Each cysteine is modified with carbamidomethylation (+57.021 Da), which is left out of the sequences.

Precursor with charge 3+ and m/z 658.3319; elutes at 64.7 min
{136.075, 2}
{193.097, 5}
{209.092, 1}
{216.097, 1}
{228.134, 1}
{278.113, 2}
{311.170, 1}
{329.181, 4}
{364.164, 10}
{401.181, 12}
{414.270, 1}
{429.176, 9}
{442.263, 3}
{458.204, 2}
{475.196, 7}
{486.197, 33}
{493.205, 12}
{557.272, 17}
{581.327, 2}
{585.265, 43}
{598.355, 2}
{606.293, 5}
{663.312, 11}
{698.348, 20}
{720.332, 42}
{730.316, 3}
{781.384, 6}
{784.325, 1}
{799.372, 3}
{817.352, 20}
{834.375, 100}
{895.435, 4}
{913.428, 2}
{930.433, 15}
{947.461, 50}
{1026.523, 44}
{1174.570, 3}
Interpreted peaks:
- y3, 364.164
- y4, 493.205
- y5, 606.293
- y6, 663.312
- y7, 720.332
- y8, 834.375
- y9, 947.461
- b2, 209.092
- b4, 429.176
- b5, 486.197
- b6, 585.265
- b7, 698.348
- b10, 1026.523
- y4-H2O, 475.196
- y8-NH3, 817.352
- y9-NH3, 930.433
- b8-H2O, 781.384
- b9-H2O, 895.435
- a4, 401.181
- a5, 458.204
- a6, 557.272
- TN internal, 216.097
- NI internal, 228.134
- GYG internal, 278.113
- ITN-H2O internal, 311.170
- ITN internal, 329.181
- ITNI internal, 442.263
- immonium Y, 136.075
Best candidate: (pyro)-QPGYGVITNIINGGIECGK
Confidence: very high, 99%
Mods: cyclisation to pyroglutamate on the N-terminus
Chemical formula: C86H137N23O28S
Precursor error: +0.7 ppm
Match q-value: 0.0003
Neutral mass: 1971.974 Da
Residues the ladder does not order: Q1-P2, G3-Y4, T8-I10, C17-K19

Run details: The peptides come from proteins digested with trypsin. What were the spectra measured on? Q Exactive.